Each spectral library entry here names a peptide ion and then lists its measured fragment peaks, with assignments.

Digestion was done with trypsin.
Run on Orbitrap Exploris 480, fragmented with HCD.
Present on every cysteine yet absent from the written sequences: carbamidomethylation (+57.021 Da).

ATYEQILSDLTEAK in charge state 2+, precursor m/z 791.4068
136.075 705 imm(Y)
173.128 132
183.149 704
185.164 412
201.123 126 y2-NH3
211.144 371
213.159 223
218.150 119 y2
265.118 133
293.113 233
318.144 252 b3-H2O
325.187 559
401.202 215
410.276 174
421.171 164 internal YEQ
438.271 516
465.197 127 b4
535.228 158
537.339 254
648.313 173
676.351 121 y6
677.346 196
685.858 999
763.373 674
834.376 952
835.367 313
876.466 880 y8
933.445 774
934.436 276
954.435 332
989.550 497 y9
1046.529 292
1067.517 289
1100.586 146 y10-NH3
1117.608 338 y10
1160.571 835
1246.652 216 y11
1273.654 131
1370.710 411
1371.695 212
Probability: 0.99